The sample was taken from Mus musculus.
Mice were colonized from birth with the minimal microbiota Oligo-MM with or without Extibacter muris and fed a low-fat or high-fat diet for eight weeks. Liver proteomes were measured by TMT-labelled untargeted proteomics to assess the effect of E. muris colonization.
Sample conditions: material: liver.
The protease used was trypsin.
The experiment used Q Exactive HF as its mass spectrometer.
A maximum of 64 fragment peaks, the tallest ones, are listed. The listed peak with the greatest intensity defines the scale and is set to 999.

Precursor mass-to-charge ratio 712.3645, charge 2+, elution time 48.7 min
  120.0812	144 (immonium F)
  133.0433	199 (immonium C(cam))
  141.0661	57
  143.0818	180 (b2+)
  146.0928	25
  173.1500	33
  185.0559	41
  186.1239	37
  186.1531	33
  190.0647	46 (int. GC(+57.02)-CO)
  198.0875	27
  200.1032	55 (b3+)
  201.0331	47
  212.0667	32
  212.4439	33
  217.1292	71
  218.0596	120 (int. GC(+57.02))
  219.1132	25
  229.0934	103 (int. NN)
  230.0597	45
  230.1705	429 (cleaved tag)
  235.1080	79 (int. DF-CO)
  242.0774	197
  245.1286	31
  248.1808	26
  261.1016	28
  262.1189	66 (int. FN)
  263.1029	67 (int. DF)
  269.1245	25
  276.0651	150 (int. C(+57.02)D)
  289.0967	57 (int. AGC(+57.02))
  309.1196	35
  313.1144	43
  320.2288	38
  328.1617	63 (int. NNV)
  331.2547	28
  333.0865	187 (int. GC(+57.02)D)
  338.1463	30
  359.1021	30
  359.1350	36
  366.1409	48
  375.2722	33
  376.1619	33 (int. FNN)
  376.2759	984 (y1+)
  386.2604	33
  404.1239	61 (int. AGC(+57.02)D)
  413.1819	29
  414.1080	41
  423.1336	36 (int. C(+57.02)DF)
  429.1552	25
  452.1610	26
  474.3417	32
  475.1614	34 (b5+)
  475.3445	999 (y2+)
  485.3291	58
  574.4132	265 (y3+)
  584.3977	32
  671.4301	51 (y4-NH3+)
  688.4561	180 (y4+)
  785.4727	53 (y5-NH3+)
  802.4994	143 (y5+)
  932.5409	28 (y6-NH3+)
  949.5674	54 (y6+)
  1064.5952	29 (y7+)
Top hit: AAGC(+57.02)DFNNVVK(+229.16)
Estimated confidence: 99%
Competing matches: none in contention
Molecular formula: C58[13C]4H99N16[15N]O19S | Calculated mass: 1422.7128 Da | Matched intensity: 78% | Protein match: 2-iminobutanoate/2-iminopropanoate deaminase (Rida, P52760) | Protein positions: 68-78 | Organism: Mus musculus | Observed mass: 1422.714 Da | Order not fixed by the main ion series: none